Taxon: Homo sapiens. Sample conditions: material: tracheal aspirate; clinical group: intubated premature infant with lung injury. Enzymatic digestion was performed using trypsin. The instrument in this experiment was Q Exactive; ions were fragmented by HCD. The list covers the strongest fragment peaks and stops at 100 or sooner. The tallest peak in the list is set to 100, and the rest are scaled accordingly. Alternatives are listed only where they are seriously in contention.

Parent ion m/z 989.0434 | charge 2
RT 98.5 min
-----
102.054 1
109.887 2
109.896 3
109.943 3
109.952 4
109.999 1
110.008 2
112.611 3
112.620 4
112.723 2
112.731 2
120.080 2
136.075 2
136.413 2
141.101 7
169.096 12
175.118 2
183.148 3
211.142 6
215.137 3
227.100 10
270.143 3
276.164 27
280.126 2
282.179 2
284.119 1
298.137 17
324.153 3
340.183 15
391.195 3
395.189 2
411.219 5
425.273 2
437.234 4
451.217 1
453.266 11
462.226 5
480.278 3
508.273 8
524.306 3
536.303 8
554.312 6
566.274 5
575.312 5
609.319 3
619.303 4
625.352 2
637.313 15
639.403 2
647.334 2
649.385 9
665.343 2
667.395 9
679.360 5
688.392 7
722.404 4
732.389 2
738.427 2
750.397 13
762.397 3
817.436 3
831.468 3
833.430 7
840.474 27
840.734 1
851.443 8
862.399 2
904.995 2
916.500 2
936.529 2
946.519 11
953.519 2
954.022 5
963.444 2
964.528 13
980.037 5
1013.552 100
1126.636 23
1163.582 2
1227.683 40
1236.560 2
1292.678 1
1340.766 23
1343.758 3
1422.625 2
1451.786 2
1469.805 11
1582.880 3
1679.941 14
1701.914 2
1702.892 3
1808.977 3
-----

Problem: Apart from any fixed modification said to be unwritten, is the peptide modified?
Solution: Nope.

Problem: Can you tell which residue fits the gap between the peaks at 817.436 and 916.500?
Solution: That is a gap of 99.064, so it matches valine (V) (residue mass 99.068).

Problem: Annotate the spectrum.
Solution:
175.118  y1
276.164  y2
462.226  y4
575.312  y5
688.392  y6
817.436  y7
916.500  y8
1013.552  y9
1126.636  y10
1227.683  y11
1340.766  y12
1469.805  y13
1582.880  y14
1679.941  y15
840.474  y15^2
1808.977  y16
904.995  y16^2
953.519  y17^2
169.096  b2
298.137  b3
395.189  b4
508.273  b5
637.313  b6
750.397  b7
851.443  b8
964.528  b9
1701.914  b16
1451.786  y13-H2O
831.468  y15-H2O^2
280.126  b3-H2O
619.303  b6-H2O
732.389  b7-H2O
833.430  b8-H2O
946.519  b9-H2O
141.101  a2
270.143  a3
480.278  a5
609.319  a6
722.404  a7
936.529  a9
980.037  parent-H2O^2
183.148  int PL-CO
211.142  int PL
215.137  int LT
227.100  int PE
324.153  int PEP
340.183  int EPL
425.273  int LTLP
437.234  int PEPL
453.266  int PLEL
554.312  int PLELT
566.274  int PEPLE
667.395  int PLELTL
679.360  int PEPLEL
102.054  Imm-E

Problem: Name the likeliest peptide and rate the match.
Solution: APEPLELTLPVELLADTR
Chance of being right: 99%

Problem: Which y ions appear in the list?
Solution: y1, y2, y4, y5, y6, y7, y8, y9, y10, y11, y12, y13, y14, y15, y16 and y17.

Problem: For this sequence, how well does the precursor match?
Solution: Referenced to the computed m/z of 989.0488, the error is -5.4 ppm.

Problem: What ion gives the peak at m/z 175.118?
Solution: The signal at m/z 175.118 corresponds to y1, namely the last residue (R), charge 1+.

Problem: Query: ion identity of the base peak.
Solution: m/z 1013.552: y9, the last 9 residues (PVELLADTR), charge 1+.